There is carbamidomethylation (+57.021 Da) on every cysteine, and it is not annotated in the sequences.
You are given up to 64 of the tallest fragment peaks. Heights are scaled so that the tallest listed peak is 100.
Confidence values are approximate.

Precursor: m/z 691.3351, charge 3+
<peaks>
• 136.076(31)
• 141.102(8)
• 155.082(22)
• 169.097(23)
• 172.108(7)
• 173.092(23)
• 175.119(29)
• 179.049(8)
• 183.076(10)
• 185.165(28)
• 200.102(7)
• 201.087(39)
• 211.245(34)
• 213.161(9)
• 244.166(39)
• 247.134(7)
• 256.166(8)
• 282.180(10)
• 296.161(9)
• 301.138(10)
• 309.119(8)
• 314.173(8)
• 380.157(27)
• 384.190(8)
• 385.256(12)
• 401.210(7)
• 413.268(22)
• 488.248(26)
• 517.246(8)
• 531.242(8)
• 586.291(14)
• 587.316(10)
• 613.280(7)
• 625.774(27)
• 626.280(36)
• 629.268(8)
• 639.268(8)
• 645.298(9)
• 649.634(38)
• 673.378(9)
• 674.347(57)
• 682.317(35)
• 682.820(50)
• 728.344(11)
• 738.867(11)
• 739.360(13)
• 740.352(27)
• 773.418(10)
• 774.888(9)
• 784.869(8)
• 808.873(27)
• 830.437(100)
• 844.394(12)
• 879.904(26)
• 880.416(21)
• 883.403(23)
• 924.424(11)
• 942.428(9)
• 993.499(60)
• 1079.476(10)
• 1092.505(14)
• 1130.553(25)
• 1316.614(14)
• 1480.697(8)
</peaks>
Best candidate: EAIAAHYADHYGVSVSPER
Assignment confidence: very strong
Monoisotopic mass: 2070.9759 Da; Error: +3.6 ppm; Explained intensity: 48%; Measured neutral mass: 2070.983 Da; Order not fixed by the main ion series: E1-A2, A8-D9, P17-E18
Matched peaks:
<peaks>
• 136.076(31) [imm(Y)]
• 141.102(8) [?]
• 155.082(22) [?]
• 169.097(23) [?]
• 172.108(7) [?]
• 173.092(23) [a2]
• 175.119(29) [y1]
• 179.049(8) [?]
• 183.076(10) [b2-18]
• 185.165(28) [?]
• 200.102(7) [?]
• 201.087(39) [b2]
• 211.245(34) [?]
• 213.161(9) [?]
• 244.166(39) [?]
• 247.134(7) [?]
• 256.166(8) [internal-AIA]
• 282.180(10) [?]
• 296.161(9) [b3-18]
• 301.138(10) [?]
• 309.119(8) [?]
• 314.173(8) [b3]
• 380.157(27) [?]
• 384.190(8) [y3-17]
• 385.256(12) [?]
• 401.210(7) [y3]
• 413.268(22) [?]
• 488.248(26) [y4]
• 517.246(8) [?]
• 531.242(8) [b10-18(2+)]
• 586.291(14) [?]
• 587.316(10) [y5]
• 613.280(7) [?]
• 625.774(27) [?]
• 626.280(36) [?]
• 629.268(8) [?]
• 639.268(8) [?]
• 645.298(9) [?]
• 649.634(38) [?]
• 673.378(9) [?]
• 674.347(57) [y6]
• 682.317(35) [?]
• 682.820(50) [?]
• 728.344(11) [?]
• 738.867(11) [?]
• 739.360(13) [?]
• 740.352(27) [y13(2+)]
• 773.418(10) [y7]
• 774.888(9) [?]
• 784.869(8) [?]
• 808.873(27) [y14(2+)]
• 830.437(100) [y8]
• 844.394(12) [y15(2+)]
• 879.904(26) [y16(2+)]
• 880.416(21) [?]
• 883.403(23) [?]
• 924.424(11) [b9-18]
• 942.428(9) [b9]
• 993.499(60) [y9]
• 1079.476(10) [b10]
• 1092.505(14) [?]
• 1130.553(25) [y10]
• 1316.614(14) [y12]
• 1480.697(8) [?]
</peaks>

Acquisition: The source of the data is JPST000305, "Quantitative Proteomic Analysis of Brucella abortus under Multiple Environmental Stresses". The specimen is from Brucella abortus. The sample: strain: 104-M; material: cells. Digestion enzyme: trypsin. Instrument | Q Exactive.